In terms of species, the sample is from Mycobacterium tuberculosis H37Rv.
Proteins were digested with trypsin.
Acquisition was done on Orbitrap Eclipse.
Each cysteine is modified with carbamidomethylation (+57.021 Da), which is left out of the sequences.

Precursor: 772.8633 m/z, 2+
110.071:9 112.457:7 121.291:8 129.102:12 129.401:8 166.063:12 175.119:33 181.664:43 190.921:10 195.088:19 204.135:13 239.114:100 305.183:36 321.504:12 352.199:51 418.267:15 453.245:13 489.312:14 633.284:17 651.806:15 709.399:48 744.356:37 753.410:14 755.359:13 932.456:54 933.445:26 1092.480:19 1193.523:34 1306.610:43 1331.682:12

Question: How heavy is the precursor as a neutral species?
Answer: Computed: 1543.712 Da. Method: (m/z − 1.00728) × 2.

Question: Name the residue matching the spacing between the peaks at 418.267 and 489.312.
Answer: The difference is 71.045, which corresponds to alanine (A), residue mass 71.037.

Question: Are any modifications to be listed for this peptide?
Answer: No modification to report.

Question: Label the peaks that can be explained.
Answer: 110.07 = H immonium, 129.10 = y1-H2O, 204.14 = y2, 239.11 = b2, 305.18 = y3, 352.20 = b3, 418.27 = y4, 453.25 = b4, 489.31 = y5, 932.46 = y9, 1092.48 = y10, 1193.52 = y11, 1306.61 = y12

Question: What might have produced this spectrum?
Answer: THLTCPCGEAITGK
Conf.: 99%